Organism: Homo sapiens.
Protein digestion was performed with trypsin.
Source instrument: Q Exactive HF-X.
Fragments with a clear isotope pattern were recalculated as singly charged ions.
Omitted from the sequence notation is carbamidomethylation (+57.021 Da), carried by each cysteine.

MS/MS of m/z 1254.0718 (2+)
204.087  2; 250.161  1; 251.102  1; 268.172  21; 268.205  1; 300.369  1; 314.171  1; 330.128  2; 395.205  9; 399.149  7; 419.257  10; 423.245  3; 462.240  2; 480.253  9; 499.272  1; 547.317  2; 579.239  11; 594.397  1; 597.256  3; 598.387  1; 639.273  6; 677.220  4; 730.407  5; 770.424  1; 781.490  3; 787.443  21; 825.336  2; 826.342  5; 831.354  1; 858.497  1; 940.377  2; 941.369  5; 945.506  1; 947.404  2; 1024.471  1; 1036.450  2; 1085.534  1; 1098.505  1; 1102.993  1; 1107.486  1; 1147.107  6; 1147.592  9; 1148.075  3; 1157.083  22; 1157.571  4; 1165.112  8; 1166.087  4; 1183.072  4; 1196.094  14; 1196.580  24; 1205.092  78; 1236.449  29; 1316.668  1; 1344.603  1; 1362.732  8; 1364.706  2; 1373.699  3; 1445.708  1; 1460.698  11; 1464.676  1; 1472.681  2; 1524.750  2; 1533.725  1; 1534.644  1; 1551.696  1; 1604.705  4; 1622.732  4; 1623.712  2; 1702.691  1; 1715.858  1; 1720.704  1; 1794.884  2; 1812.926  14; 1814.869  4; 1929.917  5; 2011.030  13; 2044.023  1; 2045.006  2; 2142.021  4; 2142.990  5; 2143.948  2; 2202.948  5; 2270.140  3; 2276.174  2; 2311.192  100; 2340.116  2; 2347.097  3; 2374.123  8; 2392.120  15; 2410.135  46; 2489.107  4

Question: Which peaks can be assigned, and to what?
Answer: {"268.172": "y2", "480.253": "y4", "787.443": "y7", "945.506": "y9", "1316.668": "y13", "1373.699": "y14", "1715.858": "y18", "1812.926": "y19", "2011.030": "y21", "2340.116": "y23", "330.128": "b2", "825.336": "b16++", "1720.704": "b17", "250.161": "y2-H2O", "462.240": "y4-H2O", "770.424": "y7-NH3", "1794.884": "y19-H2O", "399.149": "b3-H3PO4", "597.256": "b5-H3PO4", "677.220": "b5-H2O", "1036.450": "b10-H3PO4", "1464.676": "b15-H3PO4", "1551.696": "b16-H3PO4", "1622.732": "b17-H3PO4", "1702.691": "b17-H2O", "1929.917": "b20-H3PO4", "2142.021": "b22-H3PO4", "1205.092": "prec-H3PO4++"}

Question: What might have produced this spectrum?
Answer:
  S[+79.9663]R[+6.0201]S[+79.9663]PTPPSSAGLGSNSAPPIPDSR[+6.0201], 98%

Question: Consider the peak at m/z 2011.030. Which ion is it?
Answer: It is y21 at m/z 2011.030: the last 21 residues (PTPPSSAGLGSNSAPPIPDSR), charge 1+.

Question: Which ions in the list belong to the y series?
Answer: y2, y4, y7, y9, y13, y14, y18, y19, y21 and y23.

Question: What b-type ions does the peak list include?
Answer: b2, b16 and b17.

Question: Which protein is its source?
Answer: Calcium homeostasis endoplasmic reticulum protein (CHERP, Q8IWX8), residues 815 to 838.